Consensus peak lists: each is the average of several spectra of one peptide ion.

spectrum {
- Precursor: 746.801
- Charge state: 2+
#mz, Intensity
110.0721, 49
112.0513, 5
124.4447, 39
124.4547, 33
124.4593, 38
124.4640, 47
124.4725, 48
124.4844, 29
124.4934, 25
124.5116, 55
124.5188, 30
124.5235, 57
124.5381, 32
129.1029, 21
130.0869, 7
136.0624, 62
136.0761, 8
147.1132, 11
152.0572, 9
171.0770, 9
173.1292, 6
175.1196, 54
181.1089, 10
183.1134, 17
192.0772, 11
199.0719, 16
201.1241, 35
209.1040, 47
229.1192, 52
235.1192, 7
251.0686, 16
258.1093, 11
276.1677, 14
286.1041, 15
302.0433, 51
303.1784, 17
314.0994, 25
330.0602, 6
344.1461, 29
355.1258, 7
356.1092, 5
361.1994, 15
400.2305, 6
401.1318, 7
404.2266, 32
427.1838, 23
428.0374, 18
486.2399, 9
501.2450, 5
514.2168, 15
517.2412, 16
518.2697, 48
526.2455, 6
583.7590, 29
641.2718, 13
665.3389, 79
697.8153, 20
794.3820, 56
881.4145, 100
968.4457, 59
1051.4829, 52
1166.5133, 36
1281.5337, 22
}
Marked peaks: y7 881.4145 | y5 665.3389 | y8 968.4457 | y6 794.3820 | y1 175.1196 | y9-H3PO4 1051.4829 | b2 229.1192 | y4 518.2697 | y10-H3PO4 1166.5133 | a2 201.1241 | y3 404.2266 | y10-H3PO4++ 583.7590 | b3 344.1461 | b4-H3PO4 427.1838 | y11-H3PO4 1281.5337 | prec-H3PO4++ 697.8153 | y2 303.1784 | b5-H3PO4 514.2168 | y11-H3PO4++ 641.2718 | y9-H3PO4++ 526.2455 | y4-NH3 501.2450
Top hit: LDDT[Phospho]SSEFNTQR
Certainty: highly likely
Chemical formula: C57H90N17O28P
Theoretical neutral mass: 1491.5879 Da
Intensity explained: 45%
Backbone bonds with an ion: 10 of 11
Source protein: Succinate dehydrogenase flavoprotein subunit (sdhA, P0AC41)
Position in protein: 499-510
Protein's organism: Escherichia coli
Order taken from the database: L1-D2

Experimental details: The sample was prepared from Escherichia coli. Note that fragmentation was by HCD.